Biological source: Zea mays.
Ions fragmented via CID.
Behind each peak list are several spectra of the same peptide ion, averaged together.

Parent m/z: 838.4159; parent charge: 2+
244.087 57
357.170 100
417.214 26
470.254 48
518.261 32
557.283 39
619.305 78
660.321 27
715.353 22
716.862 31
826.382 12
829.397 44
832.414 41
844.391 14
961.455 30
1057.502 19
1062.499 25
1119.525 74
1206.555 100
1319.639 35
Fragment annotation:
417.214,y4
518.261,y5
619.305,y6
832.414,y8
961.455,y9
1062.499,y10
1119.525,y11
1206.555,y12
1319.639,y13
660.321,y13^2
716.862,y14^2
244.087,b2
357.170,b3
470.254,b4
557.283,b5
715.353,b7
844.391,b8
1057.502,b10
826.382,b8-18
829.397,prec-18^2
Best candidate: DQILSGTENVTTGNAR
Match probability: 0.99
Alternative assignments: none
Mods: none
Elemental formula: C67H114N22O28
Intensity explained: 100%
Order not shown by the fragments: D1-Q2, N9-V10, G13-R16